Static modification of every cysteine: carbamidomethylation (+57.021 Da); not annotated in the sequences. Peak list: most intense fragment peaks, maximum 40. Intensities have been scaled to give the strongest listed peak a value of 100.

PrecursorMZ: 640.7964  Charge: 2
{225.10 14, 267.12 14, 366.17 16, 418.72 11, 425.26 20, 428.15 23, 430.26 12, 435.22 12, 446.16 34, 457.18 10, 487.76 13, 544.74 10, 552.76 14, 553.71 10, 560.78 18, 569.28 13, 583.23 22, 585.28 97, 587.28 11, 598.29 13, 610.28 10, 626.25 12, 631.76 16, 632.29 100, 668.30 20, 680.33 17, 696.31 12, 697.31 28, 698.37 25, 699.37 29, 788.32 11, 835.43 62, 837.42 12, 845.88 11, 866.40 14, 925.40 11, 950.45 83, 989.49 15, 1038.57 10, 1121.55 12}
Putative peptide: CGIDHICIHR
Assignment confidence: 99%
Alternative assignments: none
Modifications: only the fixed ones | Calculated monoisotopic mass: 1279.5914 Da | Error: -10.3 ppm | Share of listed intensity explained: 56% | Bonds covered: 6 of 9 | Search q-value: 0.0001 | Observed mass: 1279.578 Da | Order not fixed by the main ion series: G2-I3, I8-R10
Peak identities:
  632.29 parent-NH3++
  585.28 y4
  950.45 y7
  835.43 y6
  446.16 b4
  698.37 y5
  428.15 b4-H2O
  583.23 b5
  425.26 y3
  560.78 y9++
  696.31 b6
  544.74 b9-H2O++

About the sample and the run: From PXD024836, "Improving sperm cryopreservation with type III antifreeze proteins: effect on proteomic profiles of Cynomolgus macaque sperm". The sample: organism: Macaca fascicularis; material: sperm. Digestion: trypsin. Source instrument: timsTOF Pro.